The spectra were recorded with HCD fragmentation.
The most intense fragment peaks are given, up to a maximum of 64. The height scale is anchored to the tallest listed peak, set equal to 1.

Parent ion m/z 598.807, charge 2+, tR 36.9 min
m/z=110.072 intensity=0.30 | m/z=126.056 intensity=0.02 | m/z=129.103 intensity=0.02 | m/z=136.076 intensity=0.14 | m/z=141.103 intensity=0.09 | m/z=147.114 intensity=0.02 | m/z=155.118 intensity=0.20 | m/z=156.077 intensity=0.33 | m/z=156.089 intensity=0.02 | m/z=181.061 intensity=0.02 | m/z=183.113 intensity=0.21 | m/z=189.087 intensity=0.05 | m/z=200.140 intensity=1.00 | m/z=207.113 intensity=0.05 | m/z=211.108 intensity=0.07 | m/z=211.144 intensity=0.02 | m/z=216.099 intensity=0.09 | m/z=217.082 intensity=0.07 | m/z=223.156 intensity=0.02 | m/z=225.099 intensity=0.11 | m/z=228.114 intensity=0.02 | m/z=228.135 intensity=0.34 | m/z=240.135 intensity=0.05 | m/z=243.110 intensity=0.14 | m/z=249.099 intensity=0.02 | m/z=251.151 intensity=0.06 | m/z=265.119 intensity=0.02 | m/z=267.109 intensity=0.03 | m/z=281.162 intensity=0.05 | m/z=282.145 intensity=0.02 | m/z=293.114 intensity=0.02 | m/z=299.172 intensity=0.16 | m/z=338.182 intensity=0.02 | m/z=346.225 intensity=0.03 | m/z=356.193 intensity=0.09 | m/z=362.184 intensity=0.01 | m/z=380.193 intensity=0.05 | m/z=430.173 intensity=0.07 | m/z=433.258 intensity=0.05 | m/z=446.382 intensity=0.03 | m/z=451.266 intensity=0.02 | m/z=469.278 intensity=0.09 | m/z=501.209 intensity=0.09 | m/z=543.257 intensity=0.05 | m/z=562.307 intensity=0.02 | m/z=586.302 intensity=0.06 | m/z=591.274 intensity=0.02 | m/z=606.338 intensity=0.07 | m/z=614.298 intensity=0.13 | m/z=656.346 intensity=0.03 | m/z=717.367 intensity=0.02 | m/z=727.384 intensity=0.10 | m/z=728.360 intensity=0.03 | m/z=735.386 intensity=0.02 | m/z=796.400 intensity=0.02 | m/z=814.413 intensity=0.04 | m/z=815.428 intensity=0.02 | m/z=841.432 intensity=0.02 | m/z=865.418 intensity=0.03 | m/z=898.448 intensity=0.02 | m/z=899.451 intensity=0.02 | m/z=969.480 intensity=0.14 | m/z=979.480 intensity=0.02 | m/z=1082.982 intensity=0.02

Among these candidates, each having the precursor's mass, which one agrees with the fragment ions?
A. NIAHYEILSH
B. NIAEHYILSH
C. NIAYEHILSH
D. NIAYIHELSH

C
A count of matched b and y ions gives 9 for A, 9 for B, 11 for C and 9 for D.

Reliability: confident, 99%
Peak annotations: 110.072 = imm. H; 136.076 = imm. Y; 156.077 = y1; 200.140 = a2; 211.108 = b2-NH3; 223.156 = internal-HI-CO; 225.099 = y2-H2O; 228.135 = b2; 243.110 = y2; 249.099 = internal-EH-H2O; 251.151 = internal-HI; 265.119 = internal-YE-CO; 267.109 = internal-EH; 281.162 = b3-H2O; 282.145 = b3-NH3; 293.114 = internal-YE; 299.172 = b3; 338.182 = y3-H2O; 356.193 = y3; 362.184 = internal-EHI-H2O; 380.193 = internal-EHI; 430.173 = internal-YEH; 451.266 = y4-H2O; 469.278 = y4; 501.209 = internal-AYEH; 543.257 = internal-YEHI; 591.274 = b5; 606.338 = y5; 717.367 = y6-H2O; 735.386 = y6; 898.448 = y7; 899.451 = y7 isotope; 969.480 = y8